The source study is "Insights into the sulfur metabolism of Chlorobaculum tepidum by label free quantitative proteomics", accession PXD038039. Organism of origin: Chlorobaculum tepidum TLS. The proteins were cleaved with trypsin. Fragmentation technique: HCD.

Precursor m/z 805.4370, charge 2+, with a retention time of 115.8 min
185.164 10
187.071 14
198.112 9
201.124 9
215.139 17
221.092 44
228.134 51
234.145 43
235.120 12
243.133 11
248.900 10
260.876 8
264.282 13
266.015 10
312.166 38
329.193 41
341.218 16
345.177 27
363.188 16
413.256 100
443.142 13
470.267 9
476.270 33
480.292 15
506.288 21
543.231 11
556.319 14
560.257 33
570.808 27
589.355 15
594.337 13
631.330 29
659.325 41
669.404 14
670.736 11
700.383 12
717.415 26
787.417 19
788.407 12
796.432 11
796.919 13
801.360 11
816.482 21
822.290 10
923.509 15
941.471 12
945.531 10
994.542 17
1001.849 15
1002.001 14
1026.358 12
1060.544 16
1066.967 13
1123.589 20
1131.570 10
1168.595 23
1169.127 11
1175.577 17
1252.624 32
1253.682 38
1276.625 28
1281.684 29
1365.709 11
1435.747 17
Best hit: GAVIEEADRLNIPGR
Estimated probability: 0.99
Mods: none
Formula: C68H116N22O23
Calculated monoisotopic mass: 1608.8584 Da
Share of listed intensity explained: 47%
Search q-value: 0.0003
Protein's organism: Chlorobaculum tepidum
Observed mass: 1608.859 Da
Order not fixed by the main ion series: G1-V3, A7-D8, P13-G14
Labelled peaks: 413.26 is y7++, 228.13 is b3, 329.19 is y3, 312.17 is y3-NH3, 1253.68 is a12, 1252.62 is y11-NH3, 1281.68 is b12, 570.81 is y10++, 1168.60 is b11, 506.29 is y9++, 1123.59 is y10-NH3, 1435.75 is b14, 215.14 is int(IE-CO), 994.54 is y9-NH3, 341.22 is b4, 923.51 is y8-NH3, 187.07 is int(AD), 669.40 is y6, 556.32 is y5, 796.92 is precursor-NH3++, 941.47 is b9, 243.13 is int(IE), 1365.71 is y12-NH3, 796.43 is precursor-H2O++